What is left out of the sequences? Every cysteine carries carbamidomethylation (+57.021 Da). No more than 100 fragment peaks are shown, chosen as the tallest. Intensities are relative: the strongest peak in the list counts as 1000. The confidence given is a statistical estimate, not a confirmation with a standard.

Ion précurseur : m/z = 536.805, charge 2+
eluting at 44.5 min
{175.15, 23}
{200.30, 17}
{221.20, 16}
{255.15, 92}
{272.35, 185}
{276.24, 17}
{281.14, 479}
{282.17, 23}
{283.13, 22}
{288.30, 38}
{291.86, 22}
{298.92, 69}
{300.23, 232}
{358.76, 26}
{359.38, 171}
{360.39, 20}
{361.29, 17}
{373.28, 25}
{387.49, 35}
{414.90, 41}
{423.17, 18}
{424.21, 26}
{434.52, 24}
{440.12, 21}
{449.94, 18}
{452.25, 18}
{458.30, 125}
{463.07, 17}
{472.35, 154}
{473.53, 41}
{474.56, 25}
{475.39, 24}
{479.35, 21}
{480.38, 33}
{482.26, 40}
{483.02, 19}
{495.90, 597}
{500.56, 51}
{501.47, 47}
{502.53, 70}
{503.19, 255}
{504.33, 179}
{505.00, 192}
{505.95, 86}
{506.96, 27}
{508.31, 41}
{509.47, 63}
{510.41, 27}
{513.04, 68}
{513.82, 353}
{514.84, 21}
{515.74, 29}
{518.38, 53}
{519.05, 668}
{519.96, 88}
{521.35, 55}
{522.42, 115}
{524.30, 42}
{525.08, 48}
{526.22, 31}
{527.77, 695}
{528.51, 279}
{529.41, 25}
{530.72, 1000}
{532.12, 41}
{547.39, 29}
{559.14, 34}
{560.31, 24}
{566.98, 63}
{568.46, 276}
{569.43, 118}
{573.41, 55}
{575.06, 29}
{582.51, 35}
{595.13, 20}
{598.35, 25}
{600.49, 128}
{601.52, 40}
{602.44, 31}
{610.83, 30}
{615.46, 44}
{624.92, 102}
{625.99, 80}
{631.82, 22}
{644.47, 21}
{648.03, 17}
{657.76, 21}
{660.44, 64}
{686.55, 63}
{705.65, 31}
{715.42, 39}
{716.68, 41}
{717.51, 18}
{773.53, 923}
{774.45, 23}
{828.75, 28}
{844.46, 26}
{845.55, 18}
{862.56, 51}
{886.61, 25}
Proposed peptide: WLSLDPTLK [almost certain, 99%]
Modified residues: none | Formula: C51H81N11O14 | Calculated monoisotopic mass: 1071.5964 Da | Order taken from the database: P6-K9
Peak labels: a2 at 272.35, b2 at 300.23, a3 at 359.38, y4 at 458.30, a4 at 472.35, b4-H2O at 482.26, precursor-H2O++ at 527.77, y5 at 573.41, b5 at 615.46, y6 at 686.55, y7 at 773.53, y7 iso1 at 774.45, y8 at 886.61

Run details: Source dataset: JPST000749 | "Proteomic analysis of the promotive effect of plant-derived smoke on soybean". Enzymatic digestion was performed using trypsin. The data come from LTQ Orbitrap. Low-resolution MS/MS; allow 0.5 m/z on fragment masses.